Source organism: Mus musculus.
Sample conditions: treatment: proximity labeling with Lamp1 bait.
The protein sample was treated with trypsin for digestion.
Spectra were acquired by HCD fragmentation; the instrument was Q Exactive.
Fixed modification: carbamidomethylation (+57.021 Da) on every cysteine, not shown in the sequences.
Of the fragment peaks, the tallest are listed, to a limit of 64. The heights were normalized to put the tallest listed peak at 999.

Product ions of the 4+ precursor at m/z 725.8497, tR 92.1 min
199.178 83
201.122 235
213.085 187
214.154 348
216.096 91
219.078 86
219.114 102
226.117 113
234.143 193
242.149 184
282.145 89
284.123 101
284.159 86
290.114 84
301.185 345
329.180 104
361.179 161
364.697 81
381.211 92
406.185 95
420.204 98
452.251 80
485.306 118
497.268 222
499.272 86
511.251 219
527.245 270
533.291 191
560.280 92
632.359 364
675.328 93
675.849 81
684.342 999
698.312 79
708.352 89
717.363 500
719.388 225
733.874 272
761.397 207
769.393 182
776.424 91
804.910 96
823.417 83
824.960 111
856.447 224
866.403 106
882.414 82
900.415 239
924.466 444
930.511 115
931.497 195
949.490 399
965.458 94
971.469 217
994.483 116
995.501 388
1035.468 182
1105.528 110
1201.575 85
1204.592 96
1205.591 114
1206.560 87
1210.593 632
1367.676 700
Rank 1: SPPVAM[+15.9949]ETASTGM[+15.9949]AAVPDALDHSPSSTLK, 0.90
Theoretical neutral mass: 2899.3579 Da
Cleavages seen: 12 of 28
Protein: Reticulon-1 (Rtn1, Q8K0T0)
Residues: 70-98
Taxon: Mus musculus
Ions assigned:
  282.145 b3
  284.123 internal PDA
  290.114 internal M[+15.9949]AA
  381.211 b4
  452.251 b5
  632.359 y6
  675.328 y13-H2O²⁺
  684.342 y13²⁺
  719.388 y7
  733.874 y14²⁺
  769.393 y15²⁺
  804.910 y16²⁺
  856.447 y8
  882.414 b9-H2O
  900.415 b9
  971.469 y9
  1367.676 y13
Probably co-isolated: QISQAYEVLADSK (2+), giving y2 234.143, b2 242.149, b3 329.180, y4 420.204, y5 533.291, y7 761.397, y8 924.466, y9 995.501, y11 1210.593